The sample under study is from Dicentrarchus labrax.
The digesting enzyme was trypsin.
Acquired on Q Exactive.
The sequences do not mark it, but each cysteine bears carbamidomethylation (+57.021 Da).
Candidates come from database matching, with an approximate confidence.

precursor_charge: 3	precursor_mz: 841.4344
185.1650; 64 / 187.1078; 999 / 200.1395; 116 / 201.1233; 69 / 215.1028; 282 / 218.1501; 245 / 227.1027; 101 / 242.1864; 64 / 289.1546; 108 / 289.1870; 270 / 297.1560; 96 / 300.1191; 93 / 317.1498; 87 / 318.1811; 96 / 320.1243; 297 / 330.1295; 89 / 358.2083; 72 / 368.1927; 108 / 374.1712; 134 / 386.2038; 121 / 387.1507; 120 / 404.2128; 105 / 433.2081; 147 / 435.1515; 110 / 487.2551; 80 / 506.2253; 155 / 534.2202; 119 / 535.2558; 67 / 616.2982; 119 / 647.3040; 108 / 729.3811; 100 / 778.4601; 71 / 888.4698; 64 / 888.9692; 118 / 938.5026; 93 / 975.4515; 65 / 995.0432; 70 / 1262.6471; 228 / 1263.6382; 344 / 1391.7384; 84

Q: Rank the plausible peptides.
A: DVDGFLVGGASLKPEFIEIMN[Deamidated]AKA
Estimated confidence: 0.99

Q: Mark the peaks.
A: 187.1078 a2, 200.1395 y2-H2O, 201.1233 y2-NH3, 215.1028 b2, 218.1501 y2, 227.1027 internal-PE, 242.1864 internal-LK, 289.1870 y3, 318.1811 internal-GFL, 320.1243 internal-DGF, 330.1295 b3, 374.1712 internal-PEF, 386.2038 y4-H2O, 387.1507 b4, 404.2128 y4, 433.2081 internal-DGFL, 487.2551 internal-PEFI, 506.2253 a5, 534.2202 b5, 535.2558 y5, 616.2982 internal-PEFIE, 647.3040 b6, 729.3811 internal-PEFIEI, 888.9692 y17²⁺, 938.5026 y18²⁺, 995.0432 y19²⁺, 1263.6382 y11, 1391.7384 y12

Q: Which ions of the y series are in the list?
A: y2, y3, y4, y5, y11, y12, y17, y18 and y19.

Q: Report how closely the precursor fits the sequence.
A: The theoretical m/z is 841.4331, which gives an error of +1.6 ppm.

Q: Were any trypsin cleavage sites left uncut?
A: Missed cleavages: 1; C-terminal to K23.